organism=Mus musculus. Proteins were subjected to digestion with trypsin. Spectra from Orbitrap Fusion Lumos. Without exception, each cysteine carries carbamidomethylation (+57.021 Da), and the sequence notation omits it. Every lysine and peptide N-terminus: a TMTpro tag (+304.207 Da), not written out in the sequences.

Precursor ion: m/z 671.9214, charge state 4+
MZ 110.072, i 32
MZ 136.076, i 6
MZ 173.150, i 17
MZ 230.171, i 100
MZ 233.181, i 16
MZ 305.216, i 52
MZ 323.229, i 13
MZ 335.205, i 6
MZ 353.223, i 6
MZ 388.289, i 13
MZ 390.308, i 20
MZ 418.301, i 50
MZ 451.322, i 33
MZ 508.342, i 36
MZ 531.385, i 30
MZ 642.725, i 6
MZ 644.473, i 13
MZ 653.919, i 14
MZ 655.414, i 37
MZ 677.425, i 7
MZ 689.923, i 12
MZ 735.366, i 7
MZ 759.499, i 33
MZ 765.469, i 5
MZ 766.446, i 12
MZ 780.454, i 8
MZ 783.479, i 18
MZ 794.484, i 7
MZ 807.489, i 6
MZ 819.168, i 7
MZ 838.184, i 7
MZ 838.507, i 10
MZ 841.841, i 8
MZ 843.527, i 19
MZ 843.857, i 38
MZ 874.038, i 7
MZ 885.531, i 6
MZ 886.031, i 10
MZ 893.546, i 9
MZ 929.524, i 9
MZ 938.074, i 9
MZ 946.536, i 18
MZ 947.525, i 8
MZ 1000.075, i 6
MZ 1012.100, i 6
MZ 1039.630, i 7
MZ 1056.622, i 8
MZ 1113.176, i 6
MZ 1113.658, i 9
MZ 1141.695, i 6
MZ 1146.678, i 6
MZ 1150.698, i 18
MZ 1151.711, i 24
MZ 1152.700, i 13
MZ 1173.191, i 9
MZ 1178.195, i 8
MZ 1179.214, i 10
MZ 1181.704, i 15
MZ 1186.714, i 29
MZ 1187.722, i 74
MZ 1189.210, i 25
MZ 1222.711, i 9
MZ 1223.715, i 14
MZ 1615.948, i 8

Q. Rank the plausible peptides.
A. LILDKDKYQFGK (very high, 99%)

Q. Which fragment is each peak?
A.
136.076	Imm-Y
305.216	cleaved tag
390.308	a(1)+
418.301	b(1)+
451.322	y(1)+
508.342	y(2)+
531.385	b(2)+
642.725	y(8)+++
644.473	b(3)+
653.919	b(6)++
655.414	y(3)+
677.425	b(9)+++
689.923	y(6)++
759.499	b(4)+
766.446	y(4)-NH3+
783.479	y(4)+
946.536	y(5)+
1012.100	y(9)-H2O++